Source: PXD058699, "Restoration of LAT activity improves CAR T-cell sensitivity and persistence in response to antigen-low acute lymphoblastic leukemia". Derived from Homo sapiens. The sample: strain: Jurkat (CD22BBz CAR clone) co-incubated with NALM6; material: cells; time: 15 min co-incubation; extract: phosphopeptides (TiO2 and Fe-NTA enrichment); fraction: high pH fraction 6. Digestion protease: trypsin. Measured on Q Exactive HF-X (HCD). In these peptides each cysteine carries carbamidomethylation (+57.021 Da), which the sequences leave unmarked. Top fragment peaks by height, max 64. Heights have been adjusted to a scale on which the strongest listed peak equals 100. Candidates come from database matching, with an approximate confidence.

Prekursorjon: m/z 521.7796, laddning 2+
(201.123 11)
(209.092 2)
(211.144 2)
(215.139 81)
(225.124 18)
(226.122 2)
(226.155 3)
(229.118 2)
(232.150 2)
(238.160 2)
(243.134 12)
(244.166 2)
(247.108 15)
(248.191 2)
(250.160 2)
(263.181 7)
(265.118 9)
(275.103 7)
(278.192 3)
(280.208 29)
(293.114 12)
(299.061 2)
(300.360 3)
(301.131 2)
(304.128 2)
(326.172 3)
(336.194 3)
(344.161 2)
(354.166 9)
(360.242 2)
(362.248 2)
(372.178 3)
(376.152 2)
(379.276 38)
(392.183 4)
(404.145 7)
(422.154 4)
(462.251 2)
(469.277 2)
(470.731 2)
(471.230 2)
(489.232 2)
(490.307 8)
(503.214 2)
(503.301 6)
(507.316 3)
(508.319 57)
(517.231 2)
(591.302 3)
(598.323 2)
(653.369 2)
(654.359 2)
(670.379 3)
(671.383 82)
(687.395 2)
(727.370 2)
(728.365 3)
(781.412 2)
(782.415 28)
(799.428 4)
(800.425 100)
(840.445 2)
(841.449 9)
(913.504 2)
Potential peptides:
#1 EIEYEVVR(+6) 0.99
PTMs: a heavy SILAC label on R8
Mass error: +0.8 ppm
Matched intensity: 84%
Backbone bonds with an ion: 6 of 7
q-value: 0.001
Precursor neutral mass: 1041.545 Da
Matched peaks:
(201.123 11) (EV-CO internal)
(209.092 2) (?)
(211.144 2) (?)
(215.139 81) (a2+)
(225.124 18) (b2-H2O+)
(226.122 2) (?)
(226.155 3) (?)
(229.118 2) (EV internal)
(232.150 2) (?)
(238.160 2) (?)
(243.134 12) (b2+)
(244.166 2) (?)
(247.108 15) (?)
(248.191 2) (?)
(250.160 2) (?)
(263.181 7) (y2-NH3+)
(265.118 9) (EY-CO internal)
(275.103 7) (EY-H2O internal)
(278.192 3) (?)
(280.208 29) (y2+)
(293.114 12) (EY internal)
(299.061 2) (?)
(300.360 3) (?)
(301.131 2) (?)
(304.128 2) (?)
(326.172 3) (?)
(336.194 3) (y5++)
(344.161 2) (?)
(354.166 9) (b3-H2O+)
(360.242 2) (?)
(362.248 2) (y3-NH3+)
(372.178 3) (b3+)
(376.152 2) (?)
(379.276 38) (y3+)
(392.183 4) (YEV internal)
(404.145 7) (EYE-H2O internal)
(422.154 4) (EYE internal)
(462.251 2) (?)
(469.277 2) (?)
(470.731 2) (?)
(471.230 2) (?)
(489.232 2) (?)
(490.307 8) (y4-H2O+)
(503.214 2) (?)
(503.301 6) (?)
(507.316 3) (?)
(508.319 57) (y4+)
(517.231 2) (b4-H2O+)
(591.302 3) (?)
(598.323 2) (?)
(653.369 2) (y5-H2O+)
(654.359 2) (y5-NH3+)
(670.379 3) (?)
(671.383 82) (y5+)
(687.395 2) (?)
(727.370 2) (?)
(728.365 3) (?)
(781.412 2) (?)
(782.415 28) (y6-H2O+)
(799.428 4) (?)
(800.425 100) (y6+)
(840.445 2) (?)
(841.449 9) (?)
(913.504 2) (y7+)